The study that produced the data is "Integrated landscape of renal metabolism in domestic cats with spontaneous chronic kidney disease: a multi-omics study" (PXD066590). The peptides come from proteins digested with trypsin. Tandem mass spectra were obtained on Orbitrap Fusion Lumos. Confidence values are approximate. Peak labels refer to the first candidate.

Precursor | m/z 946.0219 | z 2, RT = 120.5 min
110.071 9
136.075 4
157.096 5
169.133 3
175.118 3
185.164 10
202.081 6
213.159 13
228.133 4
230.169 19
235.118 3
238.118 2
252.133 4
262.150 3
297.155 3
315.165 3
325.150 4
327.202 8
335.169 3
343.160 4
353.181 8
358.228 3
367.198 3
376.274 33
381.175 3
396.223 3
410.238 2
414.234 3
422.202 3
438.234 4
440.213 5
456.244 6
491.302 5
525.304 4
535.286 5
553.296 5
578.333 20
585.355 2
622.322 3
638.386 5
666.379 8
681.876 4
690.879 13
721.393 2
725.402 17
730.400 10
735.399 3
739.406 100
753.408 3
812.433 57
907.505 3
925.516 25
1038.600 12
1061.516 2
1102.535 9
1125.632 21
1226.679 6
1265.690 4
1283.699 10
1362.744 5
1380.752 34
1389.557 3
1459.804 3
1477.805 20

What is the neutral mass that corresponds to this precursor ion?
Multiplying (m/z − 1.00728) by 2 gives a neutral mass of 1890.029 Da.

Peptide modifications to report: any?
Yes, a TMT 6/10/11-plex tag on K16.

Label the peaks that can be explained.
- y1, 376.274
- y2, 491.302
- y3, 578.333
- y4, 725.402
- y5, 812.433
- y6, 925.516
- y7, 1038.600
- y8, 1125.632
- y9, 1226.679
- y10, 1283.699
- y11, 1380.752
- y11++, 690.879
- y12, 1477.805
- y12++, 739.406
- b2, 213.159
- b3, 327.202
- b4, 414.234
- y6-H2O, 907.505
- y10-H2O, 1265.690
- y11-H2O, 1362.744
- y11-H2O++, 681.876
- y12-H2O, 1459.804
- y12-H2O++, 730.400
- b4-H2O, 396.223
- a2, 185.164
- int NS, 202.081
- int LN, 228.133
- int PPG, 252.133
- int LNS-H2O, 297.155
- int LNS, 315.165
- int PGTS, 343.160
- int PPGT, 353.181
- int PPGTS, 440.213
- int PGTSL, 456.244
- int PPGTSL, 553.296
- whole tag, 230.169

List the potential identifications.
* VLNSPPGTSLISFSDK[TMT6plex] - 99%

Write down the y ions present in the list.
y1, y2, y3, y4, y5, y6, y7, y8, y9, y10, y11 and y12.

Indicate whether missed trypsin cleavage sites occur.
No missed sites.